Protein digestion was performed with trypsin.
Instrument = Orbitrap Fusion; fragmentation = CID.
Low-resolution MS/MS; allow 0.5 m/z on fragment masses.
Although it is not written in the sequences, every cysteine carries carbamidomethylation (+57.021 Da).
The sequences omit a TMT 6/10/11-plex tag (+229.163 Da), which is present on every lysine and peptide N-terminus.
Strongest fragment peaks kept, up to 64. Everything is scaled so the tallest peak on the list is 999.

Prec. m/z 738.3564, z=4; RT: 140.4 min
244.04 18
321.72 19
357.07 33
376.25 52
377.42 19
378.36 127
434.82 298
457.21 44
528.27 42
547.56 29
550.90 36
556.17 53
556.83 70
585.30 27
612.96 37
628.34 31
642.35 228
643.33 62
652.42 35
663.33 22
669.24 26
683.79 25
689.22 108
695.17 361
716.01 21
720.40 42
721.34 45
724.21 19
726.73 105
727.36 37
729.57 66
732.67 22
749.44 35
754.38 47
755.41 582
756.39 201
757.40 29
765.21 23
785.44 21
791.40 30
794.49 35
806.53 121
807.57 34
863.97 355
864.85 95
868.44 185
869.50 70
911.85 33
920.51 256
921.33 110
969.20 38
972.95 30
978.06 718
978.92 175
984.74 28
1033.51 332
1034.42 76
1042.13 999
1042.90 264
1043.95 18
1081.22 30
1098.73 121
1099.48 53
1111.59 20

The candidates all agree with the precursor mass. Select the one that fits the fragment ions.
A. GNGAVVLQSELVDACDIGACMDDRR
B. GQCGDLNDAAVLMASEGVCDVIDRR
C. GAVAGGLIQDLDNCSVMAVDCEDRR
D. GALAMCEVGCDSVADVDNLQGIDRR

C (GAVAGGLIQDLDNCSVMAVDCEDRR). In terms of matched b and y ions, the counts are 6 for A, 2 for B, 19 for C and 2 for D.

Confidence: very high, 99%
Interpreted peaks: 378.36 (b7^2), 434.82 (b8^2), 457.21 (b3), 528.27 (b4), 585.30 (b5), 642.35 (b6), 643.33 (b6+i), 695.17 (y17^3), 749.44 (y12^2), 755.41 (b7), 756.39 (b7+i), 806.53 (y13^2), 863.97 (y14^2), 868.44 (b8), 869.50 (b8+i), 920.51 (y15^2), 978.06 (y16^2), 1042.13 (y17^2), 1098.73 (y18^2), 1111.59 (b10)